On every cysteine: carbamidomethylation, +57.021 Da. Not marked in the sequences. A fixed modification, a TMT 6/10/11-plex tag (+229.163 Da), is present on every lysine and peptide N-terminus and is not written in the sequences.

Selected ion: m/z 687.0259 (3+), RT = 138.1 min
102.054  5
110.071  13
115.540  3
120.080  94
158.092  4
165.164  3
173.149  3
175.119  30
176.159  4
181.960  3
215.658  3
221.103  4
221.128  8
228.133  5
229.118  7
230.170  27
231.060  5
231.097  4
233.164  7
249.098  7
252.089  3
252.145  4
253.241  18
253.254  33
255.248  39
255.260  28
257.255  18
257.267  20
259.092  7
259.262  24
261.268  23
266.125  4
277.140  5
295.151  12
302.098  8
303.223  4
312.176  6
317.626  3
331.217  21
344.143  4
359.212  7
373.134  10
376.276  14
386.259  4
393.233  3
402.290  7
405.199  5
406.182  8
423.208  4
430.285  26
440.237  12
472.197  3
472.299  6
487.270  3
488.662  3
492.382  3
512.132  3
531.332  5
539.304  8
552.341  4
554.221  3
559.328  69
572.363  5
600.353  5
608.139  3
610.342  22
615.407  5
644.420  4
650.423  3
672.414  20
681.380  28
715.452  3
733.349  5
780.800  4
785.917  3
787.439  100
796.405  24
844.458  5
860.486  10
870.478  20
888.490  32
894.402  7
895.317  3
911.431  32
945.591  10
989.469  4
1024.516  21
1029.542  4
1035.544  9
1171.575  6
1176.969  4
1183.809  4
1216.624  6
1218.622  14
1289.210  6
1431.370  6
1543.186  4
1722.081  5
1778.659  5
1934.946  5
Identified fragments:
175.119: y1 +R
312.176: y2 +H
440.237: y3 +Q
539.304: y4 +V
610.342: y5 +A
681.380: y6 +A
796.405: y7 +D
911.431: y8 +D
1024.516: y9 +L
1171.575: y10 +F
331.217: b1 +T
430.285: b2 +V
559.328: b3 +E
672.414: b4 +L
787.439: b5 +D
888.490: b6 +T
1035.544: b7 +F
158.092: y1-NH3
295.151: y2-NH3
423.208: y3-NH3
894.402: y8-NH3
870.478: b6-H2O
303.223: a1
402.290: a2
531.332: a3
644.420: a4
860.486: a6
228.133: internal VQ
229.118: internal VE
231.060: internal DD
266.125: internal QH
302.098: internal DDA
344.143: internal LDD
373.134: internal DDAA
102.054: immonium E
110.071: immonium H
120.080: immonium F
230.170: tag ion
Rank 1: TVELDTFLDDAAVQHR
Conf.: 99%
Mods: only the fixed ones
Monoisotopic mass: 2058.0585 Da
Precursor error: -1.3 ppm
Intensity explained: 61%
Bonds covered: 15 of 15
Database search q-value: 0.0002
From protein: Actin-modulator (MGAL_10B082711, A0A8B6HGI4)
Residues: 114-129
Protein's organism: Mytilus galloprovincialis
Stretches of unproven order: none

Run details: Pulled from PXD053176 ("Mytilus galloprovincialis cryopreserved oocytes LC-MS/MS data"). Species sampled: Mytilus galloprovincialis. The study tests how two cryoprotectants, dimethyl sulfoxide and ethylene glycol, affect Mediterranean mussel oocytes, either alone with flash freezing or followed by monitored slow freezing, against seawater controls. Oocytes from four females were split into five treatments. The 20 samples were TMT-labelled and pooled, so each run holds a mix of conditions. Conditions of this sample: material: oocytes; multiplexed conditions: seawater control, DMSO 1.5 M, ethylene glycol 1.5 M, each cryoprotectant with flash freezing or monitored slow freezing; fraction: 3. Digestion enzyme: trypsin. Measurements were performed with LTQ Orbitrap Elite as the instrument.